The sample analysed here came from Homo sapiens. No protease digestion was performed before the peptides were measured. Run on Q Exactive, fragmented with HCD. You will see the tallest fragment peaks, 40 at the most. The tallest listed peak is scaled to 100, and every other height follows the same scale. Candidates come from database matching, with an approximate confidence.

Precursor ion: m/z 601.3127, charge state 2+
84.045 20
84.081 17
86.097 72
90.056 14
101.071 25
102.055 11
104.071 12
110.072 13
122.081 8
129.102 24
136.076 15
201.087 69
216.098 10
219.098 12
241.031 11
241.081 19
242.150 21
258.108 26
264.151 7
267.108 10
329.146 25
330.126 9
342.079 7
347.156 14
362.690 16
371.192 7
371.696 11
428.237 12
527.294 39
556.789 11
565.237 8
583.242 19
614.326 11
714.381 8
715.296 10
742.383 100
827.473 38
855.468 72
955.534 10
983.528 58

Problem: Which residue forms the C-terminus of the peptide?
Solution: Residue: alanine (A).

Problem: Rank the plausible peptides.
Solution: RELQSQIQEA
Match confidence: near certain, 99%

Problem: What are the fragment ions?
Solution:
- 84.045: imm(E-H2O)
- 86.097: imm(L/I)
- 90.056: y1+
- 101.071: imm(Q)
- 102.055: imm(E)
- 201.087: y2-H2O+
- 216.098: QS internal
- 219.098: y2+
- 242.150: LQ internal
- 258.108: QE internal
- 329.146: y3-H2O+
- 330.126: y3-NH3+
- 347.156: y3+
- 362.690: b6-H2O++
- 371.192: ELQ internal
- 371.696: b6++
- 428.237: b7++
- 527.294: b4+
- 556.789: b9++
- 614.326: b5+
- 742.383: b6+
- 827.473: a7+
- 855.468: b7+
- 955.534: a8+
- 983.528: b8+

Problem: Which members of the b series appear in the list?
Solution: b4, b5, b6, b7, b8 and b9.

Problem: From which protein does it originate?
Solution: Dolichol-phosphate mannosyltransferase subunit 3 (DPM3, Q9P2X0), residues 72 to 81.

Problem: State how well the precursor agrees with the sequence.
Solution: Theoretical m/z 601.3122; mass error +0.8 ppm.